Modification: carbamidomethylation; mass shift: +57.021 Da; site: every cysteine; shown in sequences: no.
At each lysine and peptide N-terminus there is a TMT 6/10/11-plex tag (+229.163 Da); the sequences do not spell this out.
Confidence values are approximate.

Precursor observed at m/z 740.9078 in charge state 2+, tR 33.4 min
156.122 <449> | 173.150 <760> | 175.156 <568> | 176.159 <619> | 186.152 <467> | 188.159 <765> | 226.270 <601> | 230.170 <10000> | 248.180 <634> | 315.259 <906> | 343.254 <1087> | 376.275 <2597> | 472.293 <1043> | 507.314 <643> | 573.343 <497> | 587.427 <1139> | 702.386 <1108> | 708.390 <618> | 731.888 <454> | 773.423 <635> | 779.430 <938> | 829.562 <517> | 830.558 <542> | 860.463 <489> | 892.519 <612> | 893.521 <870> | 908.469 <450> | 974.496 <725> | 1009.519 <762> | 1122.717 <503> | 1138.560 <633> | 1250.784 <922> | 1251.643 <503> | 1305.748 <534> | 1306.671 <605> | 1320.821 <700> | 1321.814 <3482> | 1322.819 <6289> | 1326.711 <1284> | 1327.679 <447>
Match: LETEASNMK
Probability correct: 99%
Modifications: only the fixed ones; Chemical formula: C57[13C]8H111N13[15N]2O21S; Calculated monoisotopic mass: 1479.8009 Da; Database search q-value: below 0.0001; Protein's organism: Homo sapiens; Measured neutral mass: 1479.801 Da
Labelled peaks: intact tag 230.170 | a1 315.259 | b1 343.254 | y1 376.275 | b2 472.293 | y2 507.314 | b3 573.343 | b4 702.386 | y4 708.390 | b5 773.423 | y5 779.430 | b6 860.463 | y6 908.469 | b7 974.496 | y7 1009.519 | y8 1138.560

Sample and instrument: Sample organism: Homo sapiens. Proteins were cut into peptides with trypsin. The instrument in this experiment was Orbitrap Fusion; ions were fragmented by HCD.